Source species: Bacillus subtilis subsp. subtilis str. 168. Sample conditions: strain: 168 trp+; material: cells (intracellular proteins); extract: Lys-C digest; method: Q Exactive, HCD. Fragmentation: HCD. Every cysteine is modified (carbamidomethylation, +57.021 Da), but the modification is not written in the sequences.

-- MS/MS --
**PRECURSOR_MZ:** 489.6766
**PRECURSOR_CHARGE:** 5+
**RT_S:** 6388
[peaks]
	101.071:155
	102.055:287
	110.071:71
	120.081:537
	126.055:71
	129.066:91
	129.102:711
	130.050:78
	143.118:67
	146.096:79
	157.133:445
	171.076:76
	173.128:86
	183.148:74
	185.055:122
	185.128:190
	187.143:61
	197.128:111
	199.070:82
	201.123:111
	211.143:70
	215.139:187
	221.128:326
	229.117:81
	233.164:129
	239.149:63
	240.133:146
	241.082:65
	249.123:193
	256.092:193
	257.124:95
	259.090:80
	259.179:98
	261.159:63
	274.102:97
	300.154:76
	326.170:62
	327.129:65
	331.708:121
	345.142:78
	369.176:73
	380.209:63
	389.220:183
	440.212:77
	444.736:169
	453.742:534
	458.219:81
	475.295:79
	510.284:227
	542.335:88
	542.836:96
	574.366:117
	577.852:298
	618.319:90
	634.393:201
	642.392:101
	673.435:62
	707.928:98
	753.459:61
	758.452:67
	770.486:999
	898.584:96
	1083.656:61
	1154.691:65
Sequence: AIDSAVEELTFIAGQKPVVTRAK picked at isotope +1 [confident]
Molecular formula: C109H183N29O34; Monoisotopic mass: 2442.3482 Da; Intensity explained: 58%; Bond coverage: 13 of 22; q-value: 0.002; From protein: Large ribosomal subunit protein uL5 (rplE, P12877); Organism: Bacillus subtilis; Measured neutral mass: 2443.347 Da (M+1 peak); Residues the ladder does not order: A1-I2, S4-A5, V6-L9, G14-Q15, T20-K23
Interpreted peaks:
y4+ 475.295
y5+ 574.366
y6+ 673.435
y7+ 770.486
y8+ 898.584
y10+ 1083.656
y10++ 542.335
y11+ 1154.691
y11++ 577.852
y12++ 634.393
y13++ 707.928
y14++ 758.452
b2+ 185.128
b3+ 300.154
b5+ 458.219
y1-H2O+ 129.102
y2-NH3+ 201.123
y7-NH3+ 753.459
b4-H2O+ 369.176
b5-H2O+ 440.212
a2+ 157.133
DSA-H2O internal 256.092
AGQ internal 257.124
DSA internal 274.102
FIAG internal 389.220
Q immonium 101.071
E immonium 102.055
F immonium 120.081
y10++ 13C 542.836